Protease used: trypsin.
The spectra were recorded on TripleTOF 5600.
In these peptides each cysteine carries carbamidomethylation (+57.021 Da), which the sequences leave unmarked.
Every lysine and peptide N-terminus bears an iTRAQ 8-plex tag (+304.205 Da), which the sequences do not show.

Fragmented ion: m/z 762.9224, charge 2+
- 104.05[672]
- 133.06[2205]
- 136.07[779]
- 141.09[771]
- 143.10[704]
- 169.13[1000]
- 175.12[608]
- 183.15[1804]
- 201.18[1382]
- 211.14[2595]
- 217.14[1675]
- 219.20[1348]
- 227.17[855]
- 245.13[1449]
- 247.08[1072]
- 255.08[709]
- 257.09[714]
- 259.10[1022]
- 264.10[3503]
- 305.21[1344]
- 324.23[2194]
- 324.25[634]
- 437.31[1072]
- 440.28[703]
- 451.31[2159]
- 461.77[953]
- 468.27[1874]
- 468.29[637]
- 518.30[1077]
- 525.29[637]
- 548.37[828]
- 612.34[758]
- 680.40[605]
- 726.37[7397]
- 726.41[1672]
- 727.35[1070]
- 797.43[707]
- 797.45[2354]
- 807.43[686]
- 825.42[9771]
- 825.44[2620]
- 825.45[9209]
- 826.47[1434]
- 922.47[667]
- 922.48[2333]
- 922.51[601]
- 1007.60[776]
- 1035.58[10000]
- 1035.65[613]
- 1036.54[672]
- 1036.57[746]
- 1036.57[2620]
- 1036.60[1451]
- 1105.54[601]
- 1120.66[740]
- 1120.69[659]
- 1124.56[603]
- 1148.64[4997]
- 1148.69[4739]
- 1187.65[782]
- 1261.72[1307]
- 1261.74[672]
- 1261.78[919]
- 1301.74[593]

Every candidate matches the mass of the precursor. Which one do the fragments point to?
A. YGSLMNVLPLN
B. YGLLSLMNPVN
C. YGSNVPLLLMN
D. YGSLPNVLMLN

C. A count of matched b and y ions gives 3 for A, 2 for B, 10 for C and 5 for D.

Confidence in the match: near certain, 99%
Assignments: 104.05 is M immonium, 133.06 is y1, 136.07 is Y immonium, 247.08 is y2-NH3, 264.10 is y2, 324.23 is internal-PLL, 440.28 is a1, 525.29 is b2, 612.34 is b3, 726.37 is b4, 807.43 is b5-H2O, 825.44 is b5, 922.48 is b6, 1035.58 is b7, 1120.66 is a8, 1148.64 is b8, 1261.74 is b9